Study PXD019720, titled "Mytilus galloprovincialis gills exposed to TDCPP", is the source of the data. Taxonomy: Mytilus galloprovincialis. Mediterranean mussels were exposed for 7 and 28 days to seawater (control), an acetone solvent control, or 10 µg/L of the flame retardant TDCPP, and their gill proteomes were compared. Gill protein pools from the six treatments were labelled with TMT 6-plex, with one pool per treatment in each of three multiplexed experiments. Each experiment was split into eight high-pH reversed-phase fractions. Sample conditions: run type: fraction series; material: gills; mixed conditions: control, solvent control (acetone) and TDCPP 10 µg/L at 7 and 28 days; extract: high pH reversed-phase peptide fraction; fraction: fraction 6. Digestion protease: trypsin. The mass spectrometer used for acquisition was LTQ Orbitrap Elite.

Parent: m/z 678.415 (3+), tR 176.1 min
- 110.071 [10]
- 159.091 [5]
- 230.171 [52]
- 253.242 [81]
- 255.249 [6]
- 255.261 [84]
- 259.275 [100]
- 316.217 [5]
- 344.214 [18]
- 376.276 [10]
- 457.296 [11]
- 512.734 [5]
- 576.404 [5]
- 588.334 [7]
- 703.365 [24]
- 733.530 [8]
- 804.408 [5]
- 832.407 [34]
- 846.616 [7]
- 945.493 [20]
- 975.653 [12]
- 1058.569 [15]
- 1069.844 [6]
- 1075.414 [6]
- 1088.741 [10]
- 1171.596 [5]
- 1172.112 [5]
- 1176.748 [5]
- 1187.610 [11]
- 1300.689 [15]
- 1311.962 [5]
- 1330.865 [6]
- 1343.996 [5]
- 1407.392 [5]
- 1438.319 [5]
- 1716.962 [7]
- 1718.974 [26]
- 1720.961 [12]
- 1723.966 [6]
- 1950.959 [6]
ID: (tmt)-NLMDEIIELK(tmt)K(tmt)
Certainty: 99%
PTMs: a TMT 6/10/11-plex tag on the N-terminus, a TMT 6/10/11-plex tag on K10 and a TMT 6/10/11-plex tag on K11
Intensity explained: 40%
Backbone bonds with an ion: 10 of 10
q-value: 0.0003
Measured neutral mass: 2032.223 Da
Fragment ions: {"230.171": "tag ion", "832.407": "b5", "703.365": "b4", "945.493": "b6", "344.214": "b1", "1300.689": "b9", "1058.569": "b7", "975.653": "y4", "1187.610": "b8", "457.296": "b2", "376.276": "y1", "1088.741": "y5", "733.530": "y2", "846.616": "y3", "588.334": "b3", "1330.865": "y7", "316.217": "a1", "804.408": "a5"}